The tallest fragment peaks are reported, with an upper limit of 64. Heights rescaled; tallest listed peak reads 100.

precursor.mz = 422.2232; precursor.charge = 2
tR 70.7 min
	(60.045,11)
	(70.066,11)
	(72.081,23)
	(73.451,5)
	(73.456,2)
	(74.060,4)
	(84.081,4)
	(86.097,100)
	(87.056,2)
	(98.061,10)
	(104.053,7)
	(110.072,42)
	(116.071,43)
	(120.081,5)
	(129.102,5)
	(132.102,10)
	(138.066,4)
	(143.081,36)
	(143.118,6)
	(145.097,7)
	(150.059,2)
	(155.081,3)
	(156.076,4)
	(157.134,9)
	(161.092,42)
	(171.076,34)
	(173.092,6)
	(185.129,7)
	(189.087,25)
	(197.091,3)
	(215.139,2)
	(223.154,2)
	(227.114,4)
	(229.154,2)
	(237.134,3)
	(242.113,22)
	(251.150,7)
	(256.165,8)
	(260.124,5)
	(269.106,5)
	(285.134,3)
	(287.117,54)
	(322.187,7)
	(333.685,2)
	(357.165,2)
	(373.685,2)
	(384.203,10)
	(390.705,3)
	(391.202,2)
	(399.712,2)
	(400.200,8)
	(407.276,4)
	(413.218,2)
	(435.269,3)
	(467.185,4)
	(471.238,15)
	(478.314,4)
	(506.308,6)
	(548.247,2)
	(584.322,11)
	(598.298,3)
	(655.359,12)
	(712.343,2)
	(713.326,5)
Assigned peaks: 86.097 = Imm-L/I | 287.117 = y2 | 161.092 = a2 | 110.072 = Imm-H | 171.076 = b2-H2O | 189.087 = b2 | 242.113 = b3-H2O | 471.238 = y4 | 655.359 = y6 | 584.322 = y5 | 60.045 = a1 | 157.134 = int AL-CO | 256.165 = int ALA | 400.200 = y3 | 322.187 = int ALH | 185.129 = int AL | 251.150 = int LH | 145.097 = int TA-CO | 104.053 = Imm-M | 173.092 = int TA | 269.106 = y2-H2O | 260.124 = b3 | 74.060 = Imm-T | 435.269 = int LALH | 155.081 = int TA-H2O | 150.059 = y1 | 413.218 = parent-H2O²⁺ | 223.154 = int LH-CO
Possible sequences:
1) STALALHM | high, 99%
Modifications: none | Monoisotopic mass: 842.4320 Da | Mass error: -0.2 ppm | Backbone bonds with an ion: 6 of 7 | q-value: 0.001 | Protein: Glucose-6-phosphate isomerase (NEMVEDRAFT_v1g189712, A7SGU1) | Position in protein: 19-26 | Neutral mass: 842.432 Da | Cleavage: one end was not made by the enzyme

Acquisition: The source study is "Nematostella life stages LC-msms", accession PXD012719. The specimen is from Nematostella vectensis. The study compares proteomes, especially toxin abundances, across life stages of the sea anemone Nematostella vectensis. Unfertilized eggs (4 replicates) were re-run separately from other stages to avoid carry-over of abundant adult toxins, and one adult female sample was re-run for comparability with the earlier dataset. Enzymatic digestion was performed using trypsin. The instrument in this experiment was Q Exactive; ions were fragmented by HCD.